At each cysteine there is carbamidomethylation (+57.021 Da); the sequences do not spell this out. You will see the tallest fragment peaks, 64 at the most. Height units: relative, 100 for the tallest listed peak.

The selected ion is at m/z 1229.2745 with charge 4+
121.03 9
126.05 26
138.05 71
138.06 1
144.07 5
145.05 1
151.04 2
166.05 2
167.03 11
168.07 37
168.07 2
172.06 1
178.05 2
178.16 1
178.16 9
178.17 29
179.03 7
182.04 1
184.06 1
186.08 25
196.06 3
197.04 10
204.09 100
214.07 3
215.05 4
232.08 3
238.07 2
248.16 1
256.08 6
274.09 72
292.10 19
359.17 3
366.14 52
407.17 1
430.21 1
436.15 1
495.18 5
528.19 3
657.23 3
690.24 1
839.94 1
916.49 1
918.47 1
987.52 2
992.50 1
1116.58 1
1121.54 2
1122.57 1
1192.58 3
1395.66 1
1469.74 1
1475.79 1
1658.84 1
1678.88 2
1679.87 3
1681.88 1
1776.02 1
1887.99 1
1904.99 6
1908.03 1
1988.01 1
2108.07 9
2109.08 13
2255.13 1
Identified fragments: y2 248.16; y7 918.47; y12 1475.79; b3 359.17; b4 430.21; b8 916.49; b10 1116.58; ox HexNAc fragment 138.05; ox HexNAc fragment 144.07; ox HexNAc-2H2O 168.07; ox HexNAc-H2O 186.08; ox HexNAc 204.09; ox NeuAc-H2O 274.09; ox NeuAc 292.10; ox HexHexNAc 366.14; ox Hex2HexNAc 528.19; ox HexHexNAcNeuAc 657.23; Y0 1904.99; Y1 2108.07; Y1 iso1 2109.08
Potential peptides:
1. LMNAPLYLAEWQNITK with an N-glycan of about 3009 Da, composition not settled, probability 90%
Neutral mass: 4913.069 Da

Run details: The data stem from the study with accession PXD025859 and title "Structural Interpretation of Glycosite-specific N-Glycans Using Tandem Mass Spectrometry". Recorded for this sample: organism: Mus musculus; material: brain; treatment: untreated; extract: C18 desalting, MAX then HILIC glycopeptide enrichment. Proteins were digested with trypsin. Note that the data were acquired on Orbitrap Fusion Lumos with HCD fragmentation.